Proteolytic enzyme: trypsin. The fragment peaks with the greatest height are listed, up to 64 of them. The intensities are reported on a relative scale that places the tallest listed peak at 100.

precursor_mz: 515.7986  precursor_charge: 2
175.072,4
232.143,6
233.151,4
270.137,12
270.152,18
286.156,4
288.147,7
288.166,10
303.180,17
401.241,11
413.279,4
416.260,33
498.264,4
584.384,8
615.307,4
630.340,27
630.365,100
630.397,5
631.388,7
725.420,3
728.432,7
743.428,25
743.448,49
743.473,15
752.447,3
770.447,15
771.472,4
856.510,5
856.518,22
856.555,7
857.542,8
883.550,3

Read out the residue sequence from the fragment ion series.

The 2+ precursor at m/z 515.7986 corresponds to a neutral mass of 1029.583 Da.

Starting from water plus a proton (19.018), the y series reads from the C-terminus:
y2 232.143: +213.125 = maybe G + R, or N + V; order not shown
y3 303.180: +71.037 = A
y4 416.260: +113.080 = L/I
y6 630.365: +214.105 = maybe D + V; order not shown
y7 743.448: +113.083 = L/I
y8 856.518: +113.070 = L/I
Taking the last y ion from MH+ leaves 174.07 = a gap consistent with S + S

With a proton (1.007) as the starting point, the b ladder from the N-terminus reads:
b2 175.072: +174.065 = a gap consistent with S + S
b4 401.241: +226.169 = a gap consistent with L/I + L/I
b? 728.432: +327.191 = unidentified residues
Interval from the last b ion to the full peptide (MH+ less H2O): 284.15 = maybe Q + R; order not shown

That gives [174.065]LL[214.105]LA[213.125]; these steps do not settle the rest. Each L may be isoleucine.

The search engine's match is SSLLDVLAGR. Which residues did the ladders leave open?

Gap 174.065 -> SS (174.064)
Gap 214.105 -> DV (214.095)
Gap 213.125 -> GR (213.123)
Total: 1029.582 Da calculated, 1029.583 Da from the precursor.

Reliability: very strong
Assignments: 630.365 [y6], 743.448 [y7], 416.260 [y4], 856.518 [y8], 270.152 [b3-H2O], 303.180 [y3], 401.241 [b4], 728.432 [b7], 232.143 [y2], 286.156 [y3-NH3], 498.264 [b5-H2O], 175.072 [b2], 725.420 [y7-H2O]